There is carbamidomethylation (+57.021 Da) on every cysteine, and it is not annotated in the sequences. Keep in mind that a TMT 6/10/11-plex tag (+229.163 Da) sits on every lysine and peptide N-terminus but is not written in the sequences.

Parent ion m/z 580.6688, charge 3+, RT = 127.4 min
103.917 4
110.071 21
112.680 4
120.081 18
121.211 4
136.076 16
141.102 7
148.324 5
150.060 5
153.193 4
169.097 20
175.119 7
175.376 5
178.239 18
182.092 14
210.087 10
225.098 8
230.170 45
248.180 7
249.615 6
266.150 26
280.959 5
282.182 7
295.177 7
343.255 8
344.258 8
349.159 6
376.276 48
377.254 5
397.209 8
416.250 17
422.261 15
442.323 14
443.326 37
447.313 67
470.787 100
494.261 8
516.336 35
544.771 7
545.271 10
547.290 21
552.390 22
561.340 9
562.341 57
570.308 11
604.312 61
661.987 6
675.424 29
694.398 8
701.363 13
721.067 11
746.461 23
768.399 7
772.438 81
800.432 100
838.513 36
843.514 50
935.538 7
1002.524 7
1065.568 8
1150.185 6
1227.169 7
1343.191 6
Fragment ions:
mz,ion
376.28,y1 +K
447.31,y2 +A
562.34,y3 +N[Deamidated]
675.42,y4 +I
746.46,y5 +A
843.51,y6 +P
422.26,y6++
470.79,y7++ +P
416.25,b1 +W
547.29,b2 +M
604.31,b3 +G
701.36,b4 +P
800.43,b5 +V
1065.57,b8 +PPA
772.44,a5
141.10,internal PA-CO
169.10,internal PA
266.15,internal PPA
282.18,internal PAI
397.21,internal PAIN[Deamidated]
494.26,internal PPAIN[Deamidated]
230.17,tag ion
Interpretation: WMGPVPPAIN[Deamidated]AK
Estimated confidence: 0.99
PTMs: deamidation on N10; Calculated mass: 1738.9846 Da; Bond coverage: 11 of 11; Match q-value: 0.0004; Protein match: Glutathione S-transferase kappa (GSTK1, A0ABI7Y9Q5); Position in protein: 202-213; Protein's organism: Felis catus; Neutral mass: 1738.985 Da; Residues whose order the peaks leave open: none

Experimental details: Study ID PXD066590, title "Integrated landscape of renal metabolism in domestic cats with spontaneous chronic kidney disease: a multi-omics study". The biological material was derived from Felis catus. Sample details: material: kidney medulla. enzyme=trypsin. Acquired on Orbitrap Fusion Lumos.